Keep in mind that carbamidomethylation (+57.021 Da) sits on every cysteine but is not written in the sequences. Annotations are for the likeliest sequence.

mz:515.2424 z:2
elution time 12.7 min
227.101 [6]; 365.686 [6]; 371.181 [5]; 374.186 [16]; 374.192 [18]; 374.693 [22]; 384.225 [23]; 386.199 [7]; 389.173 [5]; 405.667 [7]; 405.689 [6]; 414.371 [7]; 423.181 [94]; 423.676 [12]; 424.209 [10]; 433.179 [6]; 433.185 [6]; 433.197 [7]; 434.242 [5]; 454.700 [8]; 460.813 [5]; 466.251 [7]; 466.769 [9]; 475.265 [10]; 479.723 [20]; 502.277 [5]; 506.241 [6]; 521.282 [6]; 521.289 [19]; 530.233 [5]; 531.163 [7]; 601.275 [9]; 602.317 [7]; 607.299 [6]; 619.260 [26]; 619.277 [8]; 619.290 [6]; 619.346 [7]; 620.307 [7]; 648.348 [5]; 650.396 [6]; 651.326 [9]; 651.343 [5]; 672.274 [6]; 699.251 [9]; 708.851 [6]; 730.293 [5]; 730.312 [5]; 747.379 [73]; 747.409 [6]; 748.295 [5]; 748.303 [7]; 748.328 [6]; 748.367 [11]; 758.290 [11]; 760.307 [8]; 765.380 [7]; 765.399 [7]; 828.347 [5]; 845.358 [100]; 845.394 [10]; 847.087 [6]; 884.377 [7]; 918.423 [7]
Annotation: 619.260 -> y5+, 748.303 -> y6+ +E, 845.358 -> y7+ +P, 423.181 -> y7++, 479.723 -> y8++ +L, 384.225 -> y4-H3PO4+, 521.282 -> y5-H3PO4+, 730.293 -> y6-H2O+, 747.379 -> y7-H3PO4+, 374.192 -> y7-H3PO4++, 433.185 -> b8-H2O++, 466.251 -> precursor-H3PO4++, 506.241 -> precursor-H2O++, 227.101 -> int(PE), 531.163 -> int(PEHS(ph)), 699.251 -> int(PEHS(ph)PA)
Peptide call: ALPEHS(ph)PAK
Estimated confidence: firm
Lower-ranked matches: -
Chemical formula: C42H69N12O16P
Calculated monoisotopic mass: 1028.4692 Da
Precursor error: +1.0 ppm
Bond coverage: 4 of 8
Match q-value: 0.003
Organism: Homo sapiens

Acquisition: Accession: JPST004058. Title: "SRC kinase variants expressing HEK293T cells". This one is from Homo sapiens. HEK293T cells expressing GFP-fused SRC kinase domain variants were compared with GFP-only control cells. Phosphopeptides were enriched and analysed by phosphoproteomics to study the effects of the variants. Recorded for this sample: strain: HEK293T; material: cell lysate; extract: TiO2 phosphopeptide enrichment. Peptides were generated by digestion with trypsin.